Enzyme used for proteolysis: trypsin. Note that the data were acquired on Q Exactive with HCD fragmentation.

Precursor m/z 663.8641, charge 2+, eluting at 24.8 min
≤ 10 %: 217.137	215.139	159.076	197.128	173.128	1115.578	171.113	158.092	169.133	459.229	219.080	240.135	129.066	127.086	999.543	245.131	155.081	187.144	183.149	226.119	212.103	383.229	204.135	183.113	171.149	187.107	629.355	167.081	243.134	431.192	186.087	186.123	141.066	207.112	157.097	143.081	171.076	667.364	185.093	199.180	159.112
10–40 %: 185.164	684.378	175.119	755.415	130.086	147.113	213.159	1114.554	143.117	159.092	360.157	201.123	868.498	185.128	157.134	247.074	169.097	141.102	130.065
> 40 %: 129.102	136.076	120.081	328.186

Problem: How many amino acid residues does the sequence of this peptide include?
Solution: A total of 13 residues.

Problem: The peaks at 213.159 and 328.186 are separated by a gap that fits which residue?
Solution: The match is aspartate (D): gap 115.027, residue mass 115.027.

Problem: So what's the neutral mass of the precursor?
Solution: First m/z − 1.00728, then × 2: 1325.714 Da.

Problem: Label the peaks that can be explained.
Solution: y1 +R = 175.119 | y7 = 684.378 | y8 +A = 755.415 | y9 +I = 868.498 | y10 +M = 999.543 | b2 +VI = 213.159 | b3 +D = 328.186 | b4 +M = 459.229 | y1-NH3 = 158.092 | a2 = 185.164 | int GAG = 186.087 | int IDM = 360.157 | int DMIA = 431.192

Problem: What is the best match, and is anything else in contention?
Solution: VIDMIAPVGAGQR
ID confidence: firm

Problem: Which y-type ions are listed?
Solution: y1, y7, y8, y9 and y10.

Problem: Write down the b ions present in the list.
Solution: b2, b3 and b4.